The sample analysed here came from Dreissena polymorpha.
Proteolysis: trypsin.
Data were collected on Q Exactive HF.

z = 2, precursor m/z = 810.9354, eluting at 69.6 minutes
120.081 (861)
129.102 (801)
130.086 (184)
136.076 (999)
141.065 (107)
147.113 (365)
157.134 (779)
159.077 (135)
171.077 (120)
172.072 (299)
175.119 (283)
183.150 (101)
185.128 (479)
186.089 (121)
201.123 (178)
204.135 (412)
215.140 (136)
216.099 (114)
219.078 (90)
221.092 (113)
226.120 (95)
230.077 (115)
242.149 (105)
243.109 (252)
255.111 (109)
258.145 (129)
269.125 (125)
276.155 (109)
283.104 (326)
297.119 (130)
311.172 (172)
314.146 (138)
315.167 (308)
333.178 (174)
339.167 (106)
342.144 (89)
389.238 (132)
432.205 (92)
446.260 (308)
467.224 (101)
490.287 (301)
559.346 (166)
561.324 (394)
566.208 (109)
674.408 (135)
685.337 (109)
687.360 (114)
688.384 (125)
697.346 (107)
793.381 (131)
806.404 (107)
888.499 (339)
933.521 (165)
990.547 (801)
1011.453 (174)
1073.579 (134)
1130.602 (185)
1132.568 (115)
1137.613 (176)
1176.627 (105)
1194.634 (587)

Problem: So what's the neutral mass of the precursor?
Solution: 1619.856 Da, found by subtracting 1.00728 from the m/z and multiplying the difference by 2.

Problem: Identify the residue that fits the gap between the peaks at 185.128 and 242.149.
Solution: Observed 57.021, residue mass 57.021, matched to glycine (G).

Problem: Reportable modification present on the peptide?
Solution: Nope.

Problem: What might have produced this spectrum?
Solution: AIGNAGFGTSAIATLEK (99%)

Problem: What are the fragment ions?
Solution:
- imm(F), 120.081
- y1-H2O, 129.102
- y1-NH3, 130.086
- internal-GT-H2O, 141.065
- y1, 147.113
- a2, 157.134
- internal-GT, 159.077
- internal-GN, 172.072
- b2, 185.128
- internal-NA, 186.089
- internal-TL, 215.140
- b3, 242.149
- internal-GNA, 243.109
- y2-H2O, 258.145
- y2, 276.155
- b4-NH3, 339.167
- y3, 389.238
- b6-NH3, 467.224
- y4, 490.287
- y5, 561.324
- y6, 674.408
- y9, 933.521
- y10, 990.547
- y11, 1137.613
- y12-H2O, 1176.627
- y12, 1194.634
Probable second peptide in the scan: YGTEDKVSMVSTGGGASLELLEGK (3+), giving y2 204.135, b2 221.092, y3 333.178, y4 446.260, y5 559.346, b5 566.208, y6 688.384, y8 888.499, y11 1073.579, y12 1130.602